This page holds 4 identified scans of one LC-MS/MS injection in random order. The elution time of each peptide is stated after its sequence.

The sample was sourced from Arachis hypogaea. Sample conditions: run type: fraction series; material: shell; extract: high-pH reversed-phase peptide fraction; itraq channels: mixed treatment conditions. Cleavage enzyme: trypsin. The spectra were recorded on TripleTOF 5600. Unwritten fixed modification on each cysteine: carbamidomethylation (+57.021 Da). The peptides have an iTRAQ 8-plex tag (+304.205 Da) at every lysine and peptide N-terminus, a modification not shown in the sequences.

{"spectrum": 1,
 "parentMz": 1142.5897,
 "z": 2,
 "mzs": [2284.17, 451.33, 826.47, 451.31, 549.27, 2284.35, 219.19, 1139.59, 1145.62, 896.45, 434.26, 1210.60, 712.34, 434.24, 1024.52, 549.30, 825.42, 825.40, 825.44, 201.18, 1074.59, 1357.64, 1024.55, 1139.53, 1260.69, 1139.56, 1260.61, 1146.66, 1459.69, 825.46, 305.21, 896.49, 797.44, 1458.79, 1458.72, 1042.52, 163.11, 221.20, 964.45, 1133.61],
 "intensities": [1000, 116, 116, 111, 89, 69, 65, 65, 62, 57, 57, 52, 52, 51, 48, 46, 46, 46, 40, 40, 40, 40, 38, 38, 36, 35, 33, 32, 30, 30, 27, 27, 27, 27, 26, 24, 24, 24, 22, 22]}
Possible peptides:
- EDYLAQN(deam)AFTPYDK: 98%
Peak identities: y1 +K at 451.33; y4 +PYD at 826.47; y6 +FT at 1074.59; y7 +A at 1145.62; b1 +E at 434.26; b2 +D at 549.27; b3 +Y at 712.34; b4 +L at 825.44; b5 +A at 896.45; b6 +Q at 1024.52; b7 +N(deam) at 1139.56; b8 +A at 1210.60; b9 +F at 1357.64; b10 +T at 1458.72; a4 at 797.44; p at 2284.17
RT: 26.5 min

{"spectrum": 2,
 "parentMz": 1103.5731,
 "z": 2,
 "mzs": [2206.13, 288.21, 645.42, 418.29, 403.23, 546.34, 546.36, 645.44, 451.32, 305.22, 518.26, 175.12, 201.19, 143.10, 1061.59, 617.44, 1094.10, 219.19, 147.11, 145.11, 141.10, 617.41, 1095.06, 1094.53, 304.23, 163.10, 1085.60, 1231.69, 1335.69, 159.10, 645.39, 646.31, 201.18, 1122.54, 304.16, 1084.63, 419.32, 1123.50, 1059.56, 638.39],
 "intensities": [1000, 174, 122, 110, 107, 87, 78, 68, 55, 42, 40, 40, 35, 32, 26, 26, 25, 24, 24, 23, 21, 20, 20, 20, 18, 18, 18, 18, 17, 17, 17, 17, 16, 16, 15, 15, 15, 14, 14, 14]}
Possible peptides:
- LQVPENVFAEEQN(deam)DLR: 98%
Peak identities: y1 +R at 175.12; y2 +L at 288.21; y3 +D at 403.23; y4 +N(deam) at 518.26; y5 +Q at 646.31; b1 +L at 418.29; b2 +Q at 546.36; b3 +V at 645.42; b7 at 1084.63; b8 +F at 1231.69; p-NH3++ at 1095.06; p at 2206.13
RT: 34.2 min

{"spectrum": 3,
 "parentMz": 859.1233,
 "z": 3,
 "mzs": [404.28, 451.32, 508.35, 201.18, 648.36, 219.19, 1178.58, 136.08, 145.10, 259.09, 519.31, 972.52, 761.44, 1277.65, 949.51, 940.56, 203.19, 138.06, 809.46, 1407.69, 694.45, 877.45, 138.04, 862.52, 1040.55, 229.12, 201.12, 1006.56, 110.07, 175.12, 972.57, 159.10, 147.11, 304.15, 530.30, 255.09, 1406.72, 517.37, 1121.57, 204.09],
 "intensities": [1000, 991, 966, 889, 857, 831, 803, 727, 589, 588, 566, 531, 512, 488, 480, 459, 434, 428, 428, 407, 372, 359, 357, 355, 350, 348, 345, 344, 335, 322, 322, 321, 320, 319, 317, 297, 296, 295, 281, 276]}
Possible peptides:
- VN(deam)EITSGNGVEVVYDSVGK: 99%
Peak identities: y1 +K at 451.32; y2 +G at 508.35; y4 +SV at 694.45; y5 +D at 809.46; y6 +Y at 972.52; b1 +V at 404.28; b2 +N(deam) at 519.31; b3 +E at 648.36; b4 +I at 761.44; b6 +TS at 949.51; b7 +G at 1006.56; Imm-Y at 136.08
RT: 35.4 min

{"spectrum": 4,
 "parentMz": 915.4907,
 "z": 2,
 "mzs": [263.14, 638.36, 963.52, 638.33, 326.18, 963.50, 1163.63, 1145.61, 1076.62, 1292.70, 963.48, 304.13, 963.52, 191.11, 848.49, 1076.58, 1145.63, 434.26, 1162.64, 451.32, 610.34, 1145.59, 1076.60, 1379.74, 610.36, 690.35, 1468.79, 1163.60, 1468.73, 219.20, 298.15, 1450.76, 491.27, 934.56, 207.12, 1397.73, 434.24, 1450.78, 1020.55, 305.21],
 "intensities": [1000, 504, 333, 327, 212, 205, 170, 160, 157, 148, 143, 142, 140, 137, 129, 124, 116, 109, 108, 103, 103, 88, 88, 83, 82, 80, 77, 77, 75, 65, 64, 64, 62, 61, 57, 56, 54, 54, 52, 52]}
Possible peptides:
- EGFPLDLSFSAVPF: 99%
Peak identities: y2 +PF at 263.14; b1 +E at 434.26; b2 +G at 491.27; b3 +F at 638.36; b5 +PL at 848.49; b6 +D at 963.52; b7 +L at 1076.60; b8 +S at 1163.63; b10 +FS at 1397.73; b11 +A at 1468.79; b8-H2O at 1145.61; b9-H2O at 1292.70; b10-H2O at 1379.74; b11-H2O at 1450.76; a3 at 610.34; internal-PLD at 326.18
RT: 59.9 min